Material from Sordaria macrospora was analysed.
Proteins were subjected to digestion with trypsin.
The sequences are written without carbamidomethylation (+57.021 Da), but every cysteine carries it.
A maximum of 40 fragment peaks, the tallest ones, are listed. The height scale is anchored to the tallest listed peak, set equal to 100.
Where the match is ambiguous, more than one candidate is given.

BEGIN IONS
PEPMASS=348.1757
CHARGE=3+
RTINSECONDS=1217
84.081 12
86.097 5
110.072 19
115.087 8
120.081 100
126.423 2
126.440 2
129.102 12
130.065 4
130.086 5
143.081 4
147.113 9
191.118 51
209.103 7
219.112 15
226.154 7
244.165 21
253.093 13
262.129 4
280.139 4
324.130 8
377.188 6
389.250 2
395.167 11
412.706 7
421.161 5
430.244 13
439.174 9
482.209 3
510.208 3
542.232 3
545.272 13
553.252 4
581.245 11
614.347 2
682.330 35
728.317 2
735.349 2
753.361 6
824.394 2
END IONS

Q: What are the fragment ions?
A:
84.081  immonium K-NH3
110.072  immonium H
115.087  int. AA-CO
120.081  immonium F
129.102  y1-H2O
130.086  y1-NH3
143.081  int. AA
147.113  y1
191.118  a2
209.103  int. AH
219.112  b2
226.154  y2-H2O
244.165  y2
253.093  int. HD
280.139  int. AAH
324.130  int. AHD
377.188  y6++
395.167  int. AAHD
412.706  y7++
430.244  y3
439.174  int. HDW
510.208  int. AHDW
545.272  y4
682.330  y5
753.361  y6

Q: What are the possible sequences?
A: AFAAHDWPK
Confidence: 0.99
Other candidates: nothing close